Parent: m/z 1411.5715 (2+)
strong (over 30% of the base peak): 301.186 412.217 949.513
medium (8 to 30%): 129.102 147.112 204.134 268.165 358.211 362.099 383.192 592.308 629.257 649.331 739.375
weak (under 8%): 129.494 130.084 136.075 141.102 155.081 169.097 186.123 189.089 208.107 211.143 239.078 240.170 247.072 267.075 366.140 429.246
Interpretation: S(ph)VVDMDLDDTDDGDDNAPLFYQPGK (confidence 0.90)
Elemental formula: C116H173N28O50PS
Monoisotopic mass: 2821.1314 Da
Precursor error: -1.0 ppm
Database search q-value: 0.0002
From protein: E3 ubiquitin-protein ligase UBR5 (UBR5, O95071)
Location: 2486-2510
Precursor neutral mass: 2821.128 Da
Marked peaks: 129.102 (y1-H2O), 130.084 (y1-NH3), 136.075 (imm. Y), 147.112 (y1), 155.081 (internal-PG), 169.097 (b2-H3PO4), 186.123 (y2-H2O), 204.134 (y2), 211.143 (internal-PL), 239.078 (a2), 247.072 (internal-DM), 267.075 (b2), 268.165 (b3-H3PO4), 301.186 (y3), 358.211 (internal-PLF), 362.099 (internal-DMD), 366.140 (b3), 383.192 (b4-H3PO4), 412.217 (y4-NH3), 429.246 (y4), 592.308 (y5), 629.257 (b6-H3PO4), 649.331 (internal-PLFYQ), 739.375 (y6), 949.513 (y8)

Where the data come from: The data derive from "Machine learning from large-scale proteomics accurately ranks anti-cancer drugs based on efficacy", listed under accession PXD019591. Sample origin: Homo sapiens. Proteolytic enzyme: trypsin. Acquisition instrument: Q Exactive Plus.